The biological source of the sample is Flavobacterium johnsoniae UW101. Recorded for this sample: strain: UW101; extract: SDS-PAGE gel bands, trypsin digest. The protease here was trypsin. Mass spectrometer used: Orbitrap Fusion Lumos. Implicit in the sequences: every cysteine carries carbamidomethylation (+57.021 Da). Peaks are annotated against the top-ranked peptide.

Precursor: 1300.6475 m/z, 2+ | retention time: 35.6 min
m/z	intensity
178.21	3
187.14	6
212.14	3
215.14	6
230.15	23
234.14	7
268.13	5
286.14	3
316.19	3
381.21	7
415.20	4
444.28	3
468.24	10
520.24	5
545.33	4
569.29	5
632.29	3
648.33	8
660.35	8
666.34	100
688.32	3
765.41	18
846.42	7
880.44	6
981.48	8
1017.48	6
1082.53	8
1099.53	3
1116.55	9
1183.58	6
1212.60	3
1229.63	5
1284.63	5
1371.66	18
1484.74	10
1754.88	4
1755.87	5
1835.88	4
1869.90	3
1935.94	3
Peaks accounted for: y2 +SK 234.14, y3 +F 381.21, y4 +S 468.24, y5 +T 569.29, y6 +P 666.34, y7 +V 765.41, y8 +D 880.44, y9 +T 981.48, y10 +T 1082.53, y11 +T 1183.58, y12 +T 1284.63, y13 +S 1371.66, y14 +I 1484.74, y17 +GNV 1754.88, y18 +D 1869.90, b2 +TI 215.14, b3 +T 316.19, b4 +K 444.28, b5 +T 545.33, b6 +D 660.35, b8 +AD 846.42, b10 +GN 1017.48, b11 +V 1116.55, b12 +I 1229.63, b18 1835.88, y6-H2O 648.33, b11-NH3 1099.53, b12-NH3 1212.60, a2 187.14, internal-TK-H2O 212.14, internal-TK 230.15, internal-PTS-H2O 268.13, internal-PTS 286.14, internal-PTSFS 520.24, y17 iso1 1755.87
ID: TITKTDADGNVISTTTTDVPTSFSK, 0.99
Mods: none
Molecular formula: C110H182N28O44
Calculated mass: 2599.2865 Da
Precursor error: -2.3 ppm
Matched intensity: 95%
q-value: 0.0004
Protein's organism: Flavobacterium johnsoniae
Measured neutral mass: 2599.280 Da
Cleavage: one end was not made by the enzyme